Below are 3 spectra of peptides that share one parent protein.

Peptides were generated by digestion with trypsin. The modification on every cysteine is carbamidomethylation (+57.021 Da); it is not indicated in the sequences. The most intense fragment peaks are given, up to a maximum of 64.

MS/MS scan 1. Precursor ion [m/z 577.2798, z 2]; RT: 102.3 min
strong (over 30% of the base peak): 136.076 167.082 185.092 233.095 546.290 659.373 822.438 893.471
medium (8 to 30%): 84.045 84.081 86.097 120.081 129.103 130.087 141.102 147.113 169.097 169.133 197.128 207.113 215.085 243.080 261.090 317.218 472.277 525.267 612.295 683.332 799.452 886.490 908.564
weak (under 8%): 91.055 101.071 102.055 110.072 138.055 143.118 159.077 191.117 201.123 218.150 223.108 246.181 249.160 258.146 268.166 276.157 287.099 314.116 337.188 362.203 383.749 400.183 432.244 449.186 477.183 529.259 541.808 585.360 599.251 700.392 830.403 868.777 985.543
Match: EMAYLNDGLK
Chance of being right: 0.99
Peak assignments: 84.05 imm. E-H2O, 84.08 imm. K-NH3, 86.10 imm. L/I, 102.06 a1, 129.10 y1-H2O, 130.09 y1-NH3, 136.08 imm. Y, 147.11 y1, 233.10 a2, 243.08 b2-H2O, 261.09 b2, 287.10 int. NDG, 314.12 b3-H2O, 317.22 y3, 400.18 int. LNDG, 432.24 y4, 477.18 b4-H2O, 529.26 y5-NH3, 546.29 y5, 659.37 y6, 822.44 y7, 893.47 y8
Further peaks fit a co-eluting peptide: APVSVDLPVEK, charge 2, m/z 577.33; its peaks: 169.10 b2, 268.17 b3, 276.16 y2, 472.28 y4, 585.36 y5, 700.39 y6, 799.45 y7, 886.49 y8

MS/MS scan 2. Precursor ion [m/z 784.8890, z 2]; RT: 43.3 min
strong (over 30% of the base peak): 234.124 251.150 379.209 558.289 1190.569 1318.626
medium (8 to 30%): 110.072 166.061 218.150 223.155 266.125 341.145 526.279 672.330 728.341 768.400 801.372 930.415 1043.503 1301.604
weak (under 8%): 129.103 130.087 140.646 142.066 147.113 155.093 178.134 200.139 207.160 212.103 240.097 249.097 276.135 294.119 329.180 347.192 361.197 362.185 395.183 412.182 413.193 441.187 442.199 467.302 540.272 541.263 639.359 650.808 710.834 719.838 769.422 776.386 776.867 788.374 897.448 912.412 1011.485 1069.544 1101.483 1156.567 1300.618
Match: IHQFLEENPNEAK
Chance of being right: 0.99
Peak assignments: 110.07 imm. H, 129.10 y1-H2O, 130.09 y1-NH3, 147.11 y1, 200.14 y2-H2O, 212.10 int. NP, 218.15 y2, 223.16 a2, 251.15 b2, 266.13 int. HQ, 276.14 int. QF, 329.18 y3-H2O, 341.15 int. ENP, 347.19 y3, 361.20 b3-H2O, 362.19 b3-NH3, 379.21 b3, 412.18 int. PNEA, 413.19 int. HQF, 526.28 b4, 540.27 y5-H2O, 541.26 y5-NH3, 558.29 y5, 639.36 b5, 650.81 y11-H2O++, 672.33 y6, 719.84 y12-NH3++, 728.34 y12++, 768.40 b6, 776.39 precursor-NH3++, 801.37 y7, 897.45 b7, 912.41 y8-H2O, 930.42 y8, 1011.49 b8, 1043.50 y9, 1190.57 y10, 1300.62 y11-H2O, 1301.60 y11-NH3, 1318.63 y11

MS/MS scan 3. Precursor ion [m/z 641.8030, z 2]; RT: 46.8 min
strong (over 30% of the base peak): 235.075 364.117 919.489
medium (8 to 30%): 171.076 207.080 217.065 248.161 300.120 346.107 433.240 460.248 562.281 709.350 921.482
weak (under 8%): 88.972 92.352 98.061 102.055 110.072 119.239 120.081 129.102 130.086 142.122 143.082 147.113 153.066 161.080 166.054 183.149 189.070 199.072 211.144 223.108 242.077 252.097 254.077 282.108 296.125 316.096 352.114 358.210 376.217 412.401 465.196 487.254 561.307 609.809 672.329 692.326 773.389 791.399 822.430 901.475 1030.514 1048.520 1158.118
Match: M[+15.9949]SEPLFEGQTK
Chance of being right: 0.99
Peak assignments: 102.06 imm. E, 120.08 imm. F, 129.10 y1-H2O, 130.09 y1-NH3, 147.11 y1, 171.08 b2-CH4SO, 183.15 int. PL-CO, 207.08 a2, 211.14 int. PL, 217.07 b2-H2O, 235.08 b2, 248.16 y2, 300.12 b3-CH4SO, 346.11 b3-H2O, 358.21 y3-H2O, 364.12 b3, 376.22 y3, 433.24 y4, 460.25 y8++, 487.25 int. EPLF, 562.28 y5, 692.33 y6-NH3, 709.35 y6, 822.43 y7, 901.48 y8-H2O, 919.49 y8, 1030.51 y9-H2O, 1048.52 y9

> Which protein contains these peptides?
DNA gyrase subunit B (gyrB, P55992, Helicobacter pylori).

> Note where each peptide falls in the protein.
EMAYLNDGLK (193-202), MSEPLFEGQTK (325-335), IHQFLEENPNEAK (355-367).

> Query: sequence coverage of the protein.
Coverage 4% (34/773 residues).